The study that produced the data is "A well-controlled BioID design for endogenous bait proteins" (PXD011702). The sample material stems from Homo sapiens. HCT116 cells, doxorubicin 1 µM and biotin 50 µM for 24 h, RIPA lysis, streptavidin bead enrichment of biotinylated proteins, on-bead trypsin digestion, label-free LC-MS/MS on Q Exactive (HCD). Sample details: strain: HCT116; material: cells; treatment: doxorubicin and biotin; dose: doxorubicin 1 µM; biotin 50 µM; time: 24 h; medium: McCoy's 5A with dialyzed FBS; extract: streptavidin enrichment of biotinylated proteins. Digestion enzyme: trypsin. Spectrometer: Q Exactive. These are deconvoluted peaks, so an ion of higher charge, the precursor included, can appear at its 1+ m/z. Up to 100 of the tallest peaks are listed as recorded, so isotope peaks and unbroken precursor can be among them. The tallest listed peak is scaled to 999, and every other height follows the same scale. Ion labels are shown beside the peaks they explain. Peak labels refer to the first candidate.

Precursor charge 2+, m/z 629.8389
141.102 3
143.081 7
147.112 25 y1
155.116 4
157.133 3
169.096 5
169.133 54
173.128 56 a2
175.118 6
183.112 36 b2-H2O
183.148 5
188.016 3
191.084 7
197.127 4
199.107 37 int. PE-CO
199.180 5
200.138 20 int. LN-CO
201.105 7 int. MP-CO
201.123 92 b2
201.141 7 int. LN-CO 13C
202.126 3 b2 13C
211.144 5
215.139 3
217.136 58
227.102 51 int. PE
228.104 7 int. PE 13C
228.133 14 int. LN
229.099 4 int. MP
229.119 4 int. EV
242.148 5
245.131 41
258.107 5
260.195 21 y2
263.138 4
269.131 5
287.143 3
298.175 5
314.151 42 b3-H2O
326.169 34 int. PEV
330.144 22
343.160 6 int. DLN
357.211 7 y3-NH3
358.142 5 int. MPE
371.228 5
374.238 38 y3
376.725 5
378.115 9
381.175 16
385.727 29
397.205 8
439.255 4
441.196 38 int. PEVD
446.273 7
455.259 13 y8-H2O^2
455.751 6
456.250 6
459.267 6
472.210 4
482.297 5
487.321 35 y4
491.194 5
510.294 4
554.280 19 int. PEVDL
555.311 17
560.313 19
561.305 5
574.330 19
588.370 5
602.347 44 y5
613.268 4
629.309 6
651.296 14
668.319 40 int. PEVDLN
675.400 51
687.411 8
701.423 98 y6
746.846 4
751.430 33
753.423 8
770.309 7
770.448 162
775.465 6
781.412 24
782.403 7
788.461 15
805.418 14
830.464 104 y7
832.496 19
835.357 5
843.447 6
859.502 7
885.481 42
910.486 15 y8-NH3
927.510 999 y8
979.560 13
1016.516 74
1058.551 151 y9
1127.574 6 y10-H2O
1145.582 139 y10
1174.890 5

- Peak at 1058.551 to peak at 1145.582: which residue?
  Observed 87.031, residue mass 87.032, matched to serine (S).

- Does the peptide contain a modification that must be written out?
  Negative.

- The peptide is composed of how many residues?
  Length: 11 residues.

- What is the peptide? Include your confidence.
  ISMPEVDLNLK
How sure: probable